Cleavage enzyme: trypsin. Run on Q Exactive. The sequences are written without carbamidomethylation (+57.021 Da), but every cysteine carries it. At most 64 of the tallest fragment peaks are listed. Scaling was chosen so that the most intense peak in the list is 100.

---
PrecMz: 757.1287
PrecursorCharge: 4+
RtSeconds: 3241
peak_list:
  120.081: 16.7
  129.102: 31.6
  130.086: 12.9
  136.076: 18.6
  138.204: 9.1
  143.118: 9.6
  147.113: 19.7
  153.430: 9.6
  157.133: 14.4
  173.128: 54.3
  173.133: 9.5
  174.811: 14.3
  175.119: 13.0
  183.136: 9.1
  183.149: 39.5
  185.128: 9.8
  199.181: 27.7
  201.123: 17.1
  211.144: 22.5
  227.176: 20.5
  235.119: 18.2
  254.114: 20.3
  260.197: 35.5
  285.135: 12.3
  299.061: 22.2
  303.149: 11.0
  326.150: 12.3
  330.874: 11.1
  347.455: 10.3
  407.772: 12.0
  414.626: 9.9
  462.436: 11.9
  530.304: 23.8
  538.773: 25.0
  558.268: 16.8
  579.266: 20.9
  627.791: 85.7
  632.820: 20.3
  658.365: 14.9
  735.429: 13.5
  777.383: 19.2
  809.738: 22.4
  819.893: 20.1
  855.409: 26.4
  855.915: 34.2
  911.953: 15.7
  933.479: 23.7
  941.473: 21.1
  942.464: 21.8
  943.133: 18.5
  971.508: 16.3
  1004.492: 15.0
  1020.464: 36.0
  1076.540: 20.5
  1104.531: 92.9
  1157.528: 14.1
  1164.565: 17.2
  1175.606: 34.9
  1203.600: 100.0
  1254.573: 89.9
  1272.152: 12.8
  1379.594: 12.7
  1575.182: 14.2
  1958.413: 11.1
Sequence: SLDSPRLDGYVLASSPIPHSDWNEELK, 90%
Mods: none
Molecular formula: C134H205N35O45
Error: +0.9 ppm
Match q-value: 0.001
Precursor neutral mass: 3024.486 Da
Residues whose order the peaks leave open: S1-L2, D3-G9, S14-I17, S20-E25
Identified fragments:
b11 1203.600
b10 1104.531
y10 1254.573
y10++ 627.791
a2 173.128
internal-PI-CO 183.149
y8 1020.464
y2 260.197
a11 1175.606
y15++ isotope 855.915
y1-H2O 129.102
y15++ 855.409
internal-PI 211.144
y25+++ 942.464
b9 941.473
y9++ 579.266
a10 1076.540
y14++ 819.893
y1 147.113
imm Y 136.076
internal-PH 235.119
b2 201.123
y16++ 911.953
internal-LA-CO 157.133
y9 1157.528
y1-NH3 130.086
internal-LA 185.128